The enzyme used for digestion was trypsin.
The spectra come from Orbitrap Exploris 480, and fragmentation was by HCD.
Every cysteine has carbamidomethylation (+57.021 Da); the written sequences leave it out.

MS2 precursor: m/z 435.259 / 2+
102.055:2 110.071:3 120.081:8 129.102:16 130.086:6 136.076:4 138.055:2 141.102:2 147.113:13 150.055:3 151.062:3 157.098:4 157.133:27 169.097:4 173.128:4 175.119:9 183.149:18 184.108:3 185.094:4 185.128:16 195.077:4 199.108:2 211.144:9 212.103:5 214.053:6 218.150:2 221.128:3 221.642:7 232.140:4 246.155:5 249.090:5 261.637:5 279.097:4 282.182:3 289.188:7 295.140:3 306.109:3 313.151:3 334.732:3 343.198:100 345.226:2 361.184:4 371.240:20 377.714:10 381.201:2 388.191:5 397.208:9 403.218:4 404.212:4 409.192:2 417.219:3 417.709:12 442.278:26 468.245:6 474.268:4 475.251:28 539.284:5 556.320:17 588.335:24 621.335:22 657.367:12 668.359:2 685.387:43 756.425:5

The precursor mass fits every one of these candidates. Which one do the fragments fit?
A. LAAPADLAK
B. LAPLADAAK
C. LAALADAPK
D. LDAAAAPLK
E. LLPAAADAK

B, which is LAPLADAAK. Matched b and y ions: 7 for A, 11 for B, 5 for C, 2 for D and 5 for E.

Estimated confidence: confident
Assigned peaks: y1-H2O (129.102), y1-NH3 (130.086), AP-CO internal (141.102), y1 (147.113), a2 (157.133), AP internal (169.097), PL-CO internal (183.149), b2 (185.128), PL internal (211.144), y2 (218.150), b3 (282.182), y3 (289.188), y7 2+ (343.198), PLAD internal (397.208), y4 (404.212), PLADA internal (468.245), y5 (475.251), PLADAA internal (539.284), y6 (588.335), y7-NH3 (668.359), y7 (685.387), y8 (756.425)